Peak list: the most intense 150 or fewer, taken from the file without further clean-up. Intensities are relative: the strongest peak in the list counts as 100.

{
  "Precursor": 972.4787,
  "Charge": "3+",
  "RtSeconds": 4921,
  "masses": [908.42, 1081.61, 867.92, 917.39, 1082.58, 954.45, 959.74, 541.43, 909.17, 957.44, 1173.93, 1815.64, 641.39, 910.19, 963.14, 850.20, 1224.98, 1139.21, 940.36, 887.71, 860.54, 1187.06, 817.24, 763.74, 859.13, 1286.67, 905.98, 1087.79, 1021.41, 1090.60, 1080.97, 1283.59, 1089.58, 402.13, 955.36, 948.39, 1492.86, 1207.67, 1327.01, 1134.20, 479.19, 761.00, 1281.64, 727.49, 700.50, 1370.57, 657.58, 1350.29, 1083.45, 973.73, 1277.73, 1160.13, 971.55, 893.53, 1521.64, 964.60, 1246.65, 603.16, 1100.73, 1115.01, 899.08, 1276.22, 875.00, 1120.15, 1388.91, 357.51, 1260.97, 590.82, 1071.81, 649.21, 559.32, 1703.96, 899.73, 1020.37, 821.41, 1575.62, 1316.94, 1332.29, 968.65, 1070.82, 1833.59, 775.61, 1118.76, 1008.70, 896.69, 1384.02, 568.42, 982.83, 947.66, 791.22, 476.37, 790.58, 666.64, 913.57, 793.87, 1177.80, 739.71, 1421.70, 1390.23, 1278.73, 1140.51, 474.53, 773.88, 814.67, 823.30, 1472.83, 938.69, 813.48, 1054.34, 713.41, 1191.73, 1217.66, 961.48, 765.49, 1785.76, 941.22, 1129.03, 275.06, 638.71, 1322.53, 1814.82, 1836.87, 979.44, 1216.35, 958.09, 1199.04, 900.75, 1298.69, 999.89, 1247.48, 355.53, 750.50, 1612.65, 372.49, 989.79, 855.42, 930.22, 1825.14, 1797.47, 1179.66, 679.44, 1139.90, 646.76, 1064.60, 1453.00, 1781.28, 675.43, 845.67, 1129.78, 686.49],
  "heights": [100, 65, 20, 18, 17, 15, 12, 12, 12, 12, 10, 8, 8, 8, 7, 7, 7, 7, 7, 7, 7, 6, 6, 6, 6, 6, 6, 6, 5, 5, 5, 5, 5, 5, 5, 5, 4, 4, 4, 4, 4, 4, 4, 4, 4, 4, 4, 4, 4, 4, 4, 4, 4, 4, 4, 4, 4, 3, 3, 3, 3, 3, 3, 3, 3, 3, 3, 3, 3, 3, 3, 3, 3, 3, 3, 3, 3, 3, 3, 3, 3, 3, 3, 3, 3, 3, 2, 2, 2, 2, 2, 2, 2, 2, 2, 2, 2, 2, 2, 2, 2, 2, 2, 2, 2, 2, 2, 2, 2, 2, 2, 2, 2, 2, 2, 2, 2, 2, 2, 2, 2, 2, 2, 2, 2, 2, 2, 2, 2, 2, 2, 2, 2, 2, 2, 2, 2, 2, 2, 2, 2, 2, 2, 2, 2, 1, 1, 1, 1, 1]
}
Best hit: ADAEAYLGETVTEAVITVPAYFNDAQR isolated at M+1
Reliability: 90%
Formula: C129H196N32O45 | Intensity explained: 36% | Residues whose order the peaks leave open: A1-G8, E9-T10, V11-A14, V15-I16, P19-R27
Explained peaks: b18-H2O 2+ at 908.42; y9 at 1081.61; b17 2+ at 867.92; b18 2+ at 917.39; y9 13C at 1082.58; y9 2+ at 541.43; b19-H2O 2+ or b19-NH3 2+ at 957.44; y11 2+ at 641.39; b10 at 1021.41; y11 at 1281.64; y17 2+ at 947.66; b8 at 791.22; b14 at 1421.70

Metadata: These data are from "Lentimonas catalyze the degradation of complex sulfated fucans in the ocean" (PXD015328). Conditions of this sample: organism: Lentimonas sp; material: cells; extract: soluble proteins, in-gel tryptic digest. Digestion enzyme: trypsin. Instrument and fragmentation method: LTQ Orbitrap, CID. Expect fragment mass errors of up to 0.5 m/z.